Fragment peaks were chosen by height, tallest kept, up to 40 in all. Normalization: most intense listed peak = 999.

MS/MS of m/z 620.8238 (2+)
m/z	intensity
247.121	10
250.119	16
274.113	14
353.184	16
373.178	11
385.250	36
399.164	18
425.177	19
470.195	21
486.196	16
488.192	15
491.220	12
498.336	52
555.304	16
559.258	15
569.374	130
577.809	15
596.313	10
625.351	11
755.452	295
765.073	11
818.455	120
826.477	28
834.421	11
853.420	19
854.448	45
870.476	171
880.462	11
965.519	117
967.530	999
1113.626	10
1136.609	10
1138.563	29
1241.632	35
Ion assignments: 385.250 is y3 +PRL, 498.336 is y4 +L, 569.374 is y5 +A, 755.452 is y6 +W, 870.476 is y7 +D, 967.530 is y8 +P, 274.113 is b2 +SW, 486.196 is b4 +PD, 399.164 is int(WPD), 470.195 is int(PDWA)
Call: SWPDWALPRL (secure)
Mods: none | Chemical formula: C60H85N15O14 | Mass error: -5.6 ppm | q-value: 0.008 | Protein match: Heat shock protein beta-8 (HSPB8, Q9UJY1) | Protein positions: 47-56 | Organism: Homo sapiens | Order taken from the database: S1-W2, P8-L10

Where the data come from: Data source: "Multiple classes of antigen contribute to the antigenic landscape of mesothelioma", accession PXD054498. Biological source: Homo sapiens. Prep note: protease digestion skipped. Instrument: Bruker Daltonics timsTOF series.